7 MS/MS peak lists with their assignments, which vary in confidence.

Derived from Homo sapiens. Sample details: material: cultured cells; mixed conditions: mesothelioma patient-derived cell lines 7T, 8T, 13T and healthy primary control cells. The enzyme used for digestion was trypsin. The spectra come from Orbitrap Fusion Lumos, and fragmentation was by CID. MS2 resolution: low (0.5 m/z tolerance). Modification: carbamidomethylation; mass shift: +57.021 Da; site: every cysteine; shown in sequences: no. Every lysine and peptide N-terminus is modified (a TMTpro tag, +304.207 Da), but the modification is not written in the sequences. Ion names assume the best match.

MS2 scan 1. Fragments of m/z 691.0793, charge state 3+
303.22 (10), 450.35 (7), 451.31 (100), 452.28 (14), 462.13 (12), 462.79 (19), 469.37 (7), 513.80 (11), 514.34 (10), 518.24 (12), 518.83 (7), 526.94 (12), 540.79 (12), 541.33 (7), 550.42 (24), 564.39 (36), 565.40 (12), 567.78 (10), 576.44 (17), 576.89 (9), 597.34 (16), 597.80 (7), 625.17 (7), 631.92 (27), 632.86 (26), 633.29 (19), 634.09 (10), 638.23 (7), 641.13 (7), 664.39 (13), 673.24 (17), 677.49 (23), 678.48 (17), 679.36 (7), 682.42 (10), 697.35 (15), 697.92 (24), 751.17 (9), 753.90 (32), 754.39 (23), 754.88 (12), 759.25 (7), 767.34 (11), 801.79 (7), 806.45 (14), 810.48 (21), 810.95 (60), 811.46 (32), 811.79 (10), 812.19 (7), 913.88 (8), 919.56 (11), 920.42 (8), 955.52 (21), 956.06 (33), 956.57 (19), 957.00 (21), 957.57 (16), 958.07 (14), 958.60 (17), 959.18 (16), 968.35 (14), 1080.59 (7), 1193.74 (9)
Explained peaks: -
Proposed peptides: not identified

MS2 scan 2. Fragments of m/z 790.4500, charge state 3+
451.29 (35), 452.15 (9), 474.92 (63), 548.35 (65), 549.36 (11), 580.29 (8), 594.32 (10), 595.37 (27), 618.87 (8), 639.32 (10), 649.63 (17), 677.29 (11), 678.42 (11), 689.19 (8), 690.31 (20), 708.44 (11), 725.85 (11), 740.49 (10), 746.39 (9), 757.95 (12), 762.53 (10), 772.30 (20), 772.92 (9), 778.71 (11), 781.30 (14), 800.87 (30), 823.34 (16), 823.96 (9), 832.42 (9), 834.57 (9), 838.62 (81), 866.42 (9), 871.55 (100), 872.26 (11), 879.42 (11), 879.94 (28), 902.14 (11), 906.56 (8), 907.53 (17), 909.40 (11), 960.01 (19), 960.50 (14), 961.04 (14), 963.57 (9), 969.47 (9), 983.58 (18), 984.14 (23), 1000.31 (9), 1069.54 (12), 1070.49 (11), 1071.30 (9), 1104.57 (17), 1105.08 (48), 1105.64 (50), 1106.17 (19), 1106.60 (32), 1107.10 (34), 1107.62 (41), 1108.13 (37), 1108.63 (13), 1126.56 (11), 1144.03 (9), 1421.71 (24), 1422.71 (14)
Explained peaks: 451.29 (y1 +K), 580.29 (y2 +E), 474.92 (y5 2+ +LRV), 639.32 (y8 2+ +LTD), 983.58 (y14 2+), 834.57 (b5), 963.57 (b6 +E), 1421.71 (b10), 960.01 (b14 2+), 452.15 (y1 iso1), 1422.71 (b10 iso1)
Proposed peptides:
1) VTSLEEELTDLRVEK | low

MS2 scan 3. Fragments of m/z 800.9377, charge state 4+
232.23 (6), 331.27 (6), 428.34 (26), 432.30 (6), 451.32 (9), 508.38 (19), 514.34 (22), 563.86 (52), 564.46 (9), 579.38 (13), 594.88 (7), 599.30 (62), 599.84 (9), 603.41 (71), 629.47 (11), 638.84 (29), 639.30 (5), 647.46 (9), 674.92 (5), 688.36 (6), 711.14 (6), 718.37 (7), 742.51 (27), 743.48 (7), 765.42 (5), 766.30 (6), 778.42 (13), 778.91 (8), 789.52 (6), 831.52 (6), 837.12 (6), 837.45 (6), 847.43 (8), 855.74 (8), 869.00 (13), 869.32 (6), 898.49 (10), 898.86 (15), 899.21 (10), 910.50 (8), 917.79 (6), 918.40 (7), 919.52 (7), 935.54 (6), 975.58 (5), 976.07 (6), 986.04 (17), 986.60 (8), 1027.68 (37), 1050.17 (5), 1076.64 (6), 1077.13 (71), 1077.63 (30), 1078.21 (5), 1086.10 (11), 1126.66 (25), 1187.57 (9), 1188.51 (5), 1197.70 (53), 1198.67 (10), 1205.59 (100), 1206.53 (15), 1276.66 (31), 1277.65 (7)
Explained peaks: -
Proposed peptides: unidentified

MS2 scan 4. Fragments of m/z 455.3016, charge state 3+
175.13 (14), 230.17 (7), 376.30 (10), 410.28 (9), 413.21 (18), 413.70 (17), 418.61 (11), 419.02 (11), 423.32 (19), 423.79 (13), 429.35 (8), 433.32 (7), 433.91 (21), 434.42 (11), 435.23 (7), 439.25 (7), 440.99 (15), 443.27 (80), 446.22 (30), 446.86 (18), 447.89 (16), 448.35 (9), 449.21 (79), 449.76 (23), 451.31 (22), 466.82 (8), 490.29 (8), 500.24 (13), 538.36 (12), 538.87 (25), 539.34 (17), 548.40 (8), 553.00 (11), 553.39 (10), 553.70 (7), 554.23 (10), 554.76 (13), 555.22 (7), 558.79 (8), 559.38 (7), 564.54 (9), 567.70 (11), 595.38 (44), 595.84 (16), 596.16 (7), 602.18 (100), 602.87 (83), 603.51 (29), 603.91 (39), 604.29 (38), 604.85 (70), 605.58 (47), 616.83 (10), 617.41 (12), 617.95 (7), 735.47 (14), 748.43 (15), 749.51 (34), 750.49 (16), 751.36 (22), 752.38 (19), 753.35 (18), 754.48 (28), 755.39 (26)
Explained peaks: -
Proposed peptides: no reliable match

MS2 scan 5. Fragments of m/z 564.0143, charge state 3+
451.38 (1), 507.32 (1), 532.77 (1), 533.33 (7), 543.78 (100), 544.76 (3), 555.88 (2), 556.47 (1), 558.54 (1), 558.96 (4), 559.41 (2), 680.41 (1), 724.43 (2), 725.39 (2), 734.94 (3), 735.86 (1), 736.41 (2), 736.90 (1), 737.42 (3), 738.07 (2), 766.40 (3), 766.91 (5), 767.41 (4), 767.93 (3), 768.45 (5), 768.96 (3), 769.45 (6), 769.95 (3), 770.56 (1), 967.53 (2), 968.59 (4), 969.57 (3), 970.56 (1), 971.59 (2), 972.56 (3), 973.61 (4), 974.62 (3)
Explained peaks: -
Proposed peptides: unidentified

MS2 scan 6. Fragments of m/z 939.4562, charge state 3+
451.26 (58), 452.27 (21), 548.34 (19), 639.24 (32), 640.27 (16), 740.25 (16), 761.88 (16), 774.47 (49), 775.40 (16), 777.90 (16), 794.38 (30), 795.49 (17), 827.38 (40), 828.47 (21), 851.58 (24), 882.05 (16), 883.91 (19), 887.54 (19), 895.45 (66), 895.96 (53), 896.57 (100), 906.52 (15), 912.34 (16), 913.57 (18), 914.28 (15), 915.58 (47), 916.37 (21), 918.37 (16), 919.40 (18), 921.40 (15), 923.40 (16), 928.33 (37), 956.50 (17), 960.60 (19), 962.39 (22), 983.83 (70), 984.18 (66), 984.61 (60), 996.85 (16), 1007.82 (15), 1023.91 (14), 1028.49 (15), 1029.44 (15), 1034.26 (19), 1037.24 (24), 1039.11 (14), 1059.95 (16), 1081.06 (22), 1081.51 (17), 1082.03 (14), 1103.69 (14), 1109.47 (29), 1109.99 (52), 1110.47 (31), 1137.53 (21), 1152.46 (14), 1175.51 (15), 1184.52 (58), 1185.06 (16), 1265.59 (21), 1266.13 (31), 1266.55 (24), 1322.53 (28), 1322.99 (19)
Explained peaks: 451.26 (y3 +YLR), 639.24 (y5 +GM), 740.25 (y6 +T), 827.38 (y7 +S), 956.50 (y8 +E), 794.38 (b5), 1039.11 (b16 2+), 895.45 (b6 or b13 2+), 640.27 (y5 iso1), 795.49 (b5 iso1), 828.47 (y7 iso1)
Proposed peptides:
1) FATGITPFEFENMAESTGMYLR | fairly high
PTMs: only the fixed ones
Elemental formula: C121[13C]7H191N27[15N]2O38S2
Precursor mass error: -1.9 ppm
Bond coverage: 6 of 21
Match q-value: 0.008

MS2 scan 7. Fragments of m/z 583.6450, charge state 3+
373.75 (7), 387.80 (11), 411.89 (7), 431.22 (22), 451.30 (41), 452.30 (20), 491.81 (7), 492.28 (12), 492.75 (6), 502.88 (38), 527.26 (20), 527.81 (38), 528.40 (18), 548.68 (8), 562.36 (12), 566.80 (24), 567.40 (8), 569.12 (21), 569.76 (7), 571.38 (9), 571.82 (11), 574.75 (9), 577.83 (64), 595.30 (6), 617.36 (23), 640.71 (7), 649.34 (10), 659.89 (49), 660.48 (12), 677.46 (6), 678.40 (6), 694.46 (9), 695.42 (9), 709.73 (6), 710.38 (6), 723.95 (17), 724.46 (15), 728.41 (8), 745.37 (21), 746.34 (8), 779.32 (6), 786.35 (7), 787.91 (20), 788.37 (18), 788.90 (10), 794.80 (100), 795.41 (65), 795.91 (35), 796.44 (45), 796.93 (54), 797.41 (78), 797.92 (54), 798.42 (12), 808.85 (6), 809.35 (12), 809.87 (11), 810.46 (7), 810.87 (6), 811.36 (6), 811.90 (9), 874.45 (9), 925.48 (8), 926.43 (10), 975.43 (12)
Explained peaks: 431.22 (y3 +QQR), 617.36 (y5 +GE), 745.37 (y6 +Q), 874.45 (y7 +E), 975.43 (y8 +T), 387.80 (b4 2+), 502.88 (b6 2+ +TE), 566.80 (b7 2+ +Q), 595.30 (b8 2+ +G), 659.89 (b9 2+ +E), 723.95 (b10 2+ +Q), 787.91 (b11 2+ +Q), 577.83 (p-H2O 3+), 746.34 (y6 iso1)
Proposed peptides:
1) LRAETEQGEQQR | fairly high
PTMs: only the fixed ones
Elemental formula: C65[13C]7H122N22[15N]2O26
Precursor mass error: -0.3 ppm
Bond coverage: 8 of 11
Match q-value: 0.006